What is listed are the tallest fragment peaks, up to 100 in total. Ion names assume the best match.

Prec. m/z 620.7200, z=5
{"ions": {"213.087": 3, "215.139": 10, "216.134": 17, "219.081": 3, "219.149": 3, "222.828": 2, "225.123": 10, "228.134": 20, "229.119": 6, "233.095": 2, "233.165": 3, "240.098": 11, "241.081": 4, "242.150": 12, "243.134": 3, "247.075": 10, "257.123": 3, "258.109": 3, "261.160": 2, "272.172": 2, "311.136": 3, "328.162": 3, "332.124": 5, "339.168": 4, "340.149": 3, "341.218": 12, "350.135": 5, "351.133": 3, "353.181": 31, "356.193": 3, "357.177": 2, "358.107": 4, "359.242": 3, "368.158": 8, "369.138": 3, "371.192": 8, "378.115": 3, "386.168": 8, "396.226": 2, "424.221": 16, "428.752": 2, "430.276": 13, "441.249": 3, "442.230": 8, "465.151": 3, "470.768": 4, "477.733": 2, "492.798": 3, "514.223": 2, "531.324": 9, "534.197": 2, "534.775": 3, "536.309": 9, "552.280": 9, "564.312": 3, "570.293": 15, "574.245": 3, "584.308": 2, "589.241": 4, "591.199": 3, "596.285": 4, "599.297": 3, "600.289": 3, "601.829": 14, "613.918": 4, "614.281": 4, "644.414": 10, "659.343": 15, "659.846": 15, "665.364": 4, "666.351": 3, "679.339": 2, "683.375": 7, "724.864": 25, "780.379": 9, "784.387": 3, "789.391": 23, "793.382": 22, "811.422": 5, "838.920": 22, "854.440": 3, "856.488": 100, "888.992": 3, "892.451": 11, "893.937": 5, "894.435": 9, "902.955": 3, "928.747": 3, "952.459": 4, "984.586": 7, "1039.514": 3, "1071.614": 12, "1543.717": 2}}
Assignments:
- internal PD, 213.087
- a2+, 215.139
- internal SK, 216.134
- internal MS, 219.081
- b2-H2O+, 225.123
- internal QV, 228.134
- internal VE, 229.119
- internal QE-H2O, 240.098
- internal LQ, 242.150
- b2+, 243.134
- internal MD, 247.075
- internal QQ, 257.123
- internal QE, 258.109
- internal QAQ, 328.162
- internal QVE-H2O, 339.168
- b3-H2O+, 353.181
- internal QQV, 356.193
- internal QVE, 357.177
- y3+, 359.242
- internal QEQ-H2O, 368.158
- b3+, 371.192
- internal MDM, 378.115
- internal QEQ, 386.168
- b4-H2O+, 424.221
- y8++, 428.752
- y4+, 430.276
- b4+, 442.230
- y9++, 492.798
- internal QEQQ, 514.223
- y5+, 531.324
- y10++, 536.309
- b5-H2O+, 552.280
- b5+, 570.293
- y11++, 601.829
- y6+, 644.414
- y12++, 659.343
- y12++ isotope, 659.846
- b6-H2O+, 665.364
- b6-NH3+, 666.351
- b6+, 683.375
- y13++, 724.864
- y14-H2O++, 780.379
- y14++, 789.391
- b7+, 811.422
- y15++, 838.920
- y8+, 856.488
- y16-H2O++, 893.937
- y16-NH3++, 894.435
- y16++, 902.955
- y9+, 984.586
- y10+, 1071.614
Plausible peptides: {"ELQAQLQEQQVQVEMDMSKPDLTAALR": "90%"}
Modified residues: none; Organism: Homo sapiens; Measured neutral mass: 3098.564 Da; Residues whose order the peaks leave open: E1-L2, E8-V11, P20-D21, A25-R27

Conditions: Species of origin: Homo sapiens. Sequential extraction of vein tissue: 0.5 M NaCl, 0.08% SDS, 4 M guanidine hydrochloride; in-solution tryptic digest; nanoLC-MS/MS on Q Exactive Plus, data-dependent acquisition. Sample conditions: material: saphenous vein tissue; clinical group: normal saphenous vein; extract: 4 M guanidine hydrochloride extract. The digesting enzyme was trypsin. Spectra were acquired by HCD fragmentation.